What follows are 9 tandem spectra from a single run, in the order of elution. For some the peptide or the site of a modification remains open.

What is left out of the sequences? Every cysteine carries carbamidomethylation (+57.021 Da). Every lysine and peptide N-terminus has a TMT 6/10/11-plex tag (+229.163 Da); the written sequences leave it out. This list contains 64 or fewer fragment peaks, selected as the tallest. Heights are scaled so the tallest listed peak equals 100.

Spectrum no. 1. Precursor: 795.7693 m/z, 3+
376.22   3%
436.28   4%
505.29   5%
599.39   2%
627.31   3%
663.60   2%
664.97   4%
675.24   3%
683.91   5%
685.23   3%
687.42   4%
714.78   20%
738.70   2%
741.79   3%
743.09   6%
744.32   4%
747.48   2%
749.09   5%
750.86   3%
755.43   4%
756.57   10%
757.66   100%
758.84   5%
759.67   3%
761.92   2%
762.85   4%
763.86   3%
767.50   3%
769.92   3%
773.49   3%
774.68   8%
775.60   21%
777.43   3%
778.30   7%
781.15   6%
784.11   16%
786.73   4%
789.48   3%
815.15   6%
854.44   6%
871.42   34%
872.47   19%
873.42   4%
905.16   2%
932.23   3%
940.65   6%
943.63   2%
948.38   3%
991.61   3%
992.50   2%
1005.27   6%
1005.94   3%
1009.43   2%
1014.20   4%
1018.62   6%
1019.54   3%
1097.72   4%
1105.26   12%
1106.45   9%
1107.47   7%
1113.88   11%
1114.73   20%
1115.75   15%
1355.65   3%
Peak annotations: 376.22 [y1], 505.29 [y2], 747.48 [y4], 1018.62 [y7], 757.66 [y12++], 815.15 [y13++], 943.63 [y15++], 756.57 [b4], 871.42 [b5], 1113.88 [b8], 683.91 [b10++], 940.65 [b15++], 1005.27 [b16++], 599.39 [a3], 872.47 [b5 isotope], 1019.54 [y7 isotope]
Candidate: IRQEDGQGPRPSSIEEK via the M+1 peak [0.99]

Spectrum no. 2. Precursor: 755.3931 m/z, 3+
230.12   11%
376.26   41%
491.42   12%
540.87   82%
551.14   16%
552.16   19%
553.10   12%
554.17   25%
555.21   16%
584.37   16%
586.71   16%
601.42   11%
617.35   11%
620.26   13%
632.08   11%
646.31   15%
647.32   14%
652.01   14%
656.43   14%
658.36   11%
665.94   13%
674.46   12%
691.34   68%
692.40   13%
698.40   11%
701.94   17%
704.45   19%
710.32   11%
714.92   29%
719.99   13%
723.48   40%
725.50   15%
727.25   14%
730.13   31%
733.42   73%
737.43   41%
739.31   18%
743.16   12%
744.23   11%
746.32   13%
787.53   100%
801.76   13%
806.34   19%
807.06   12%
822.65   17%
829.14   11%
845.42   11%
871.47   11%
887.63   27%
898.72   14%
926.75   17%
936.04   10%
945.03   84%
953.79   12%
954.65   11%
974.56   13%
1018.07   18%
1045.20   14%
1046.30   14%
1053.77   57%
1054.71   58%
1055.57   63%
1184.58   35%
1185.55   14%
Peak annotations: 376.26 [y1], 491.42 [y2], 620.26 [y3], 691.34 [y4], 806.34 [y5], 1184.58 [y8], 829.14 [y10++], 974.56 [y12++], 540.87 [b5++], 665.94 [b7++], 730.13 [b8++], 787.53 [b9++], 887.63 [b11++], 945.03 [b12++], 936.04 [b12-H2O++], 692.40 [y4 isotope], 1185.55 [y8 isotope]
Candidate: SYQKN(deam)SYQDAEDK [0.95]

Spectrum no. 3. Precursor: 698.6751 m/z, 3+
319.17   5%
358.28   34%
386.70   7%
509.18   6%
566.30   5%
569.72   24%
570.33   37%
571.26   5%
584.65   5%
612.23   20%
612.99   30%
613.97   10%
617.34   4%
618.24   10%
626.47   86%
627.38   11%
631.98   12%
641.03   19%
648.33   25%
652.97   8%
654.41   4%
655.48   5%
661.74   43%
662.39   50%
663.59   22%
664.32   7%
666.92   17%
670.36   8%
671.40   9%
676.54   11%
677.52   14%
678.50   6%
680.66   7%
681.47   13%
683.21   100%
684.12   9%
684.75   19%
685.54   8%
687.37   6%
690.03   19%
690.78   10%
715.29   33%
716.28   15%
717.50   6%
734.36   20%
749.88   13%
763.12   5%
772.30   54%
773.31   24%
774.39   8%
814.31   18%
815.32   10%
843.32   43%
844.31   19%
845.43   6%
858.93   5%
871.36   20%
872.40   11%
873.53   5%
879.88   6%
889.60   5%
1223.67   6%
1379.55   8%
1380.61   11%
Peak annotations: 319.17 [y3], 618.24 [y6], 715.29 [y7], 358.28 [y7++], 772.30 [y8], 386.70 [y8++], 843.32 [y9], 1223.67 [y13], 612.23 [y13++], 641.03 [y14++], 814.31 [b6], 871.36 [b7], 569.72 [b10++], 626.47 [b11++], 661.74 [b12++], 1379.55 [b13], 631.98 [y14-H2O++], 617.34 [b11-H2O++], 652.97 [b12-H2O++], 681.47 [b13-H2O++], 716.28 [y7 isotope], 773.31 [y8 isotope], 815.32 [b6 isotope], 844.31 [y9 isotope], 872.40 [b7 isotope]
Candidate: GP(ox)P(ox)GPM(ox)GPP(ox)GLAGPP(ox)GESGR [0.20]; alternatively GP(ox)P(ox)GP(ox)MGPP(ox)GLAGPP(ox)GESGR [0.15]; alternatively none of these [0.65]
The doubt is over which residue is modified.

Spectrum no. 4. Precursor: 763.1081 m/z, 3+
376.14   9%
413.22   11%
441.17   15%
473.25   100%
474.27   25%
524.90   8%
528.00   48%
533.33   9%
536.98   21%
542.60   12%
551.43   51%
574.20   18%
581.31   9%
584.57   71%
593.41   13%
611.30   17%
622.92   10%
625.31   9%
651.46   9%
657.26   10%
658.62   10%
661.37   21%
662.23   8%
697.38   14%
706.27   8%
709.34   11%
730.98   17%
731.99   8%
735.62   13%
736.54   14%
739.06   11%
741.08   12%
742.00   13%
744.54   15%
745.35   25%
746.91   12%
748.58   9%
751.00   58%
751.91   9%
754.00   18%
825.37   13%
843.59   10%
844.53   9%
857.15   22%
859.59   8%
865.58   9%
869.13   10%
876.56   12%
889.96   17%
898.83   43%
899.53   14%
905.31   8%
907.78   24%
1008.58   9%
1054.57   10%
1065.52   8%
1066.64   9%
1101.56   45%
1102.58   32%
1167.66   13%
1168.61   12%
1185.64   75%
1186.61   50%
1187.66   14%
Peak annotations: 376.14 [y1], 473.25 [y2], 574.20 [y3], 661.37 [y4], 876.56 [y6], 1101.56 [y8], 551.43 [y8++], 658.62 [y10++], 744.54 [b6], 843.59 [b7], 536.98 [b9++], 1185.64 [b10], 593.41 [b10++], 706.27 [b12++], 857.15 [b15++], 1054.57 [b9-H2O], 528.00 [b9-H2O++], 1167.66 [b10-H2O], 584.57 [b10-H2O++], 474.27 [y2 isotope], 662.23 [y4 isotope], 1102.58 [y8 isotope], 1186.61 [b10 isotope]
Candidate: TIAAASVQTLPQSQSTPK via the M+1 peak [0.99]

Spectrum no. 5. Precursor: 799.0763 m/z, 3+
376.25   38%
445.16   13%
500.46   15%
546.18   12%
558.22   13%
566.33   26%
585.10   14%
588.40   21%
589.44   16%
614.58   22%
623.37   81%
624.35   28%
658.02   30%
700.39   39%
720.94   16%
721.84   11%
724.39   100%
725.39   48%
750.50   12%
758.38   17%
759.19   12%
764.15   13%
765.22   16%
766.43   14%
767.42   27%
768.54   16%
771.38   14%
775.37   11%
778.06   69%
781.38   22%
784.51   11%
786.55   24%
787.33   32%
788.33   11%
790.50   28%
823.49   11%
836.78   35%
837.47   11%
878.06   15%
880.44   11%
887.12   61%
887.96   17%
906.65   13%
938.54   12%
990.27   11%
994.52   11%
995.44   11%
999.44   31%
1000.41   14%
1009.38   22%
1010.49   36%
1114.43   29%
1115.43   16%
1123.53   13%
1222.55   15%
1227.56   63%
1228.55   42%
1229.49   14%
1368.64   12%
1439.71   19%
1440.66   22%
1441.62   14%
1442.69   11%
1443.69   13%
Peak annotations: 376.25 [y1], 566.33 [y2], 623.37 [y3], 724.39 [y4], 823.49 [y5], 880.44 [y6], 994.52 [y8], 585.10 [y10++], 999.44 [b7], 1114.43 [b8], 1227.56 [b9], 614.58 [b9++], 658.02 [b10++], 787.33 [b14++], 836.78 [b15++], 887.12 [b16++], 1010.49 [b18++], 1440.66 [b12-H2O], 720.94 [b12-H2O++], 778.06 [b14-H2O++], 878.06 [b16-H2O++], 906.65 [b17-H2O++], 758.38 [b13++ or a5], 624.35 [y3 isotope], 725.39 [y4 isotope], 1000.41 [b7 isotope], 1115.43 [b8 isotope], 1228.55 [b9 isotope], 1441.62 [b12-H2O isotope]
Candidate: EPNSENVDISSGGGVTGW(kyn)K [0.90]

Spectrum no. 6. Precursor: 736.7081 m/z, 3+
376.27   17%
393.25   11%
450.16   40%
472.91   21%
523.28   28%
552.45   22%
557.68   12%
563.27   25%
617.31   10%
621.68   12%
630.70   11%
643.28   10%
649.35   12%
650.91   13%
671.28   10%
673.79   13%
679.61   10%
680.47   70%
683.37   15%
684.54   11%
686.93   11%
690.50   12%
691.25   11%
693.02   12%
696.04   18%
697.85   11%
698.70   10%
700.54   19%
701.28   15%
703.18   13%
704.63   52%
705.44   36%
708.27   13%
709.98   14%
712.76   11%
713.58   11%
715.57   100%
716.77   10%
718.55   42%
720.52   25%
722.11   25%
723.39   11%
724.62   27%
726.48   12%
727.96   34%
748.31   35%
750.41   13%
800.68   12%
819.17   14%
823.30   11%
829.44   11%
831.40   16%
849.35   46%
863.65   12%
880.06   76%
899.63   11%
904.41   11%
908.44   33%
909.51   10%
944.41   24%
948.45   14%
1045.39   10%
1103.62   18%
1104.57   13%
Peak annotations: 393.25 [y2], 450.16 [y3], 563.27 [y4], 748.31 [y6], 849.35 [y7], 948.45 [y8], 831.40 [b5], 944.41 [b6], 1045.39 [b7], 630.70 [b9++], 680.47 [b10++], 823.30 [b13++], 880.06 [b14++], 908.44 [b15++]
Candidate: EEQSQITSQVTGQIGW(diox)R [0.90]

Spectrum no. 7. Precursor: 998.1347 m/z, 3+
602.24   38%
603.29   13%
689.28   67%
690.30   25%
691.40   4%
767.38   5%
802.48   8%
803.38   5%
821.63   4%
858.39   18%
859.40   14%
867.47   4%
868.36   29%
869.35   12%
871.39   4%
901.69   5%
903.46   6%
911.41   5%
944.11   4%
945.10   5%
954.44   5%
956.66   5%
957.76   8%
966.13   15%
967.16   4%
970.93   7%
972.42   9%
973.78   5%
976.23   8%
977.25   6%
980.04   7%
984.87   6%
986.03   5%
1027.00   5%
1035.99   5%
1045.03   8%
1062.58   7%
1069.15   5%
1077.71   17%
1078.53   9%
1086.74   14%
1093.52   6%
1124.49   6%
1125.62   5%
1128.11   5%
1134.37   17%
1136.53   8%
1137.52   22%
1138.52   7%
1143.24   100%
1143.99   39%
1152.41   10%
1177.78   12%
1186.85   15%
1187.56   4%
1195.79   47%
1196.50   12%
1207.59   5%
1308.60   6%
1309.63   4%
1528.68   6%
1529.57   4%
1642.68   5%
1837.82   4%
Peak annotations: 602.24 [y5], 689.28 [y6], 802.48 [y7], 903.46 [y8], 1062.58 [y19++], 767.38 [b5], 868.36 [b6], 1093.52 [b8], 1207.59 [b9], 1308.60 [b10], 1528.68 [b12], 821.63 [b13++], 966.13 [b15++], 1045.03 [b17++], 1152.41 [b19++], 1195.79 [b20++], 972.42 [y9-H2O], 1035.99 [b17-H2O++], 1086.74 [b18-H2O++], 1143.24 [b19-H2O++], 1186.85 [b20-H2O++], 603.29 [y5 isotope], 690.30 [y6 isotope], 803.38 [y7 isotope], 869.35 [b6 isotope], 1309.63 [b10 isotope], 1529.57 [b12 isotope]
Candidate: FSDTSTPQNTGYLCEASTLSPSDQR via the M+1 peak [0.90]

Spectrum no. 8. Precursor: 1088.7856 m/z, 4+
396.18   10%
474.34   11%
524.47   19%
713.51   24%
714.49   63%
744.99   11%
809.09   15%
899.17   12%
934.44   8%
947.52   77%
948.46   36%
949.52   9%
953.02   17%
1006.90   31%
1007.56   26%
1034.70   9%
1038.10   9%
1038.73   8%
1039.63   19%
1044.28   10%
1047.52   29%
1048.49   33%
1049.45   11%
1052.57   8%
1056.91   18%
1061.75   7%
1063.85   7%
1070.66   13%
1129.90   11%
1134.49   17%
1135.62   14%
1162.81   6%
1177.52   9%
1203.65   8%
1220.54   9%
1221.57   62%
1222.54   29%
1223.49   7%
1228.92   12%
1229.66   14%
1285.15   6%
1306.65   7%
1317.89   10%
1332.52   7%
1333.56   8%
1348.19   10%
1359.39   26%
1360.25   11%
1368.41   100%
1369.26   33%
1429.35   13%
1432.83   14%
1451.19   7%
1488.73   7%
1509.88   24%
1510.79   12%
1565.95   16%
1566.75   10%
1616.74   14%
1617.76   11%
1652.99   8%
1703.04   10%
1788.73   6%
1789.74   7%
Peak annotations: 947.52 [y7], 1048.49 [y8], 1177.52 [y9], 1306.65 [y10], 1061.75 [y18++], 1368.41 [y24++], 1565.95 [y28++], 1652.99 [y30++], 934.44 [b7], 1047.52 [b8], 1134.49 [b9], 1221.57 [b10], 744.99 [b13++], 1616.74 [b14], 809.09 [b14++], 1228.92 [b22++], 1703.04 [b31++], 1359.39 [y24-H2O++], 1203.65 [b10-H2O], 474.34 [y7++ or y2-NH3], 948.46 [y7 isotope], 1049.45 [y8 isotope], 1135.62 [b9 isotope], 1222.54 [b10 isotope], 1617.76 [b14 isotope]
Candidate: NQM(ox)GGSNISSPGLQPSTQLSNLGSTETLEETPSGSQDK via the M+1 peak [0.75]; alternatively NQM(ox)GGSNISSPGLQPSTQLSN(deam)LGSTETLEETPSGSQDK [0.10]; alternatively none of these [0.15]
Deamidation and a 13C precursor both add about 1 Da.

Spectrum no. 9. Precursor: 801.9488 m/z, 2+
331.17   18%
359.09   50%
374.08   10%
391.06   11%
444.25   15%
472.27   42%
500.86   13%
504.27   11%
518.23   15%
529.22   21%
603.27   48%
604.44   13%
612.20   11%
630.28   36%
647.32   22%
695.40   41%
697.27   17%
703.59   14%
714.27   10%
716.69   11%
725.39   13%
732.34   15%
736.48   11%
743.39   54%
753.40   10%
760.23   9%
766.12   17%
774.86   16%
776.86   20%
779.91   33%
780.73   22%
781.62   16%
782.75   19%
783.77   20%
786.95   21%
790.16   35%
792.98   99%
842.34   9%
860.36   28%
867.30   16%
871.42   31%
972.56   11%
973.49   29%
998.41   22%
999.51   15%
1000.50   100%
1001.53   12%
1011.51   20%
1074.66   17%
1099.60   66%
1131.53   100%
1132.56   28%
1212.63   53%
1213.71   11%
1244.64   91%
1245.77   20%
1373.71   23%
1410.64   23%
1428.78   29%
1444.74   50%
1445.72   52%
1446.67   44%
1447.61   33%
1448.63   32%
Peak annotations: 391.06 [y3], 504.27 [y4], 603.27 [y5], 732.34 [y6], 860.36 [y7], 973.49 [y8], 1074.66 [y9], 1131.53 [y10], 1244.64 [y11], 359.09 [b1], 472.27 [b2], 529.22 [b3], 630.28 [b4], 743.39 [b5], 871.42 [b6], 1000.50 [b7], 1099.60 [b8], 1212.63 [b9], 1428.78 [b11], 374.08 [y3-NH3], 714.27 [y6-H2O], 842.34 [y7-H2O], 612.20 [b4-H2O], 725.39 [b5-H2O], 1410.64 [b11-H2O], 331.17 [a1], 444.25 [a2], 792.98 [precursor-H2O++], 604.44 [y5 isotope], 1001.53 [b7 isotope], 1132.56 [y10 isotope], 1213.71 [b9 isotope], 1245.77 [y11 isotope]
Candidate: ELGTIQQ(deam)VISER [0.99]

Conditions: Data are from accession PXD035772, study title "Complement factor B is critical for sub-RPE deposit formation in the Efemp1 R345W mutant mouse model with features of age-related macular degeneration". Taxon: Mus musculus. Digestion enzyme: trypsin. Recorded with CID fragmentation (instrument: Orbitrap Fusion Lumos). Fragment masses are of low resolution, good to about 0.5 m/z.